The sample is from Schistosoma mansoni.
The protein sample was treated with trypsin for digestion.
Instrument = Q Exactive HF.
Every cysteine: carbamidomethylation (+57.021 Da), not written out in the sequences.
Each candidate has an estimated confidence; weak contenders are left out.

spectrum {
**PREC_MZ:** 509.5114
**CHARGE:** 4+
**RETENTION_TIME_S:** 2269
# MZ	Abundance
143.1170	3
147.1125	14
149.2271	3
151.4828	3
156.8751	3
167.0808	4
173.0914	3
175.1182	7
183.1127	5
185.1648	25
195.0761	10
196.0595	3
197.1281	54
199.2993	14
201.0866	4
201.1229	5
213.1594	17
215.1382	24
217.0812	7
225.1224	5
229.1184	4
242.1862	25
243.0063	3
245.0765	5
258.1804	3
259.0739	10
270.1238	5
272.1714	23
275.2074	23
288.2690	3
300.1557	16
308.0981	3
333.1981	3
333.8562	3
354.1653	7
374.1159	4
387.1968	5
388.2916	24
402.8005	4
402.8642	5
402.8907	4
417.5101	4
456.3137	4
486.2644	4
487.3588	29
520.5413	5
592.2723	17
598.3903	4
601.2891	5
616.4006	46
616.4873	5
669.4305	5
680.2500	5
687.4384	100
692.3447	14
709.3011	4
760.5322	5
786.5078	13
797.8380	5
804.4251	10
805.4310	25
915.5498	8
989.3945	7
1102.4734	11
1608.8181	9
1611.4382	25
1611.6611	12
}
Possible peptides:
  ELEM[+15.9949]QTKDEEVAEVLKK	very high, 99%
Modified residues: oxidation on M4; Precursor mass error: -1.3 ppm; Observed mass: 2034.016 Da; Order not shown by the fragments: E1-E9
Explained peaks: 147.1125 (y1), 173.0914 (int AE-28), 185.1648 (int VL-28), 201.0866 (int AE), 201.1229 (int EV-28), 213.1594 (int VL), 215.1382 (a2), 217.0812 (int DE-28), 225.1224 (b2-18), 229.1184 (int EV), 242.1862 (int LK), 245.0765 (int DE), 258.1804 (y2-17), 275.2074 (y2), 300.1557 (int EVA), 354.1653 (b3-18), 374.1159 (int DEE), 388.2916 (y3), 487.3588 (y4), 598.3903 (y5-18), 616.4006 (y5), 669.4305 (y6-18), 687.4384 (y6), 786.5078 (y7), 915.5498 (y8), 1102.4734 (b9-18)